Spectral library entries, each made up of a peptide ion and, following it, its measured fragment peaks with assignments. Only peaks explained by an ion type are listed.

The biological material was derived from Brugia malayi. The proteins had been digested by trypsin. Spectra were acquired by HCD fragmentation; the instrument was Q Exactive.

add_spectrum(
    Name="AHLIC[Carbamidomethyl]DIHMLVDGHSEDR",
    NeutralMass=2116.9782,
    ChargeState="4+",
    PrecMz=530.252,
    peaks=[(104.05,4,"Imm-M"),(110.07,100,"Imm-H"),(158.09,5,"y1-NH3"),(167.09,7,"int GH-CO"),(175.12,20,"y1"),(181.11,11,"a2"),(195.09,6,"int GH"),(209.10,36,"b2"),(223.15,7,"int HL-CO"),(251.15,7,"int HL"),(269.11,4,"int HM"),(276.06,6,"int C[Carbamidomethyl]D"),(290.14,7,"y2"),(322.19,13,"b3"),(350.65,8,"y6++"),(435.27,4,"b4"),(470.22,5,"y12+++"),(506.22,15,"y4"),(512.49,5,"y17++++"),(579.76,6,"y10++"),(599.60,5,"y15+++"),(637.30,4,"y16+++"),(700.30,8,"y6"),(710.33,5,"b6"),(815.32,4,"y7"),(842.36,6,"y14++")]
)
Probability: 0.99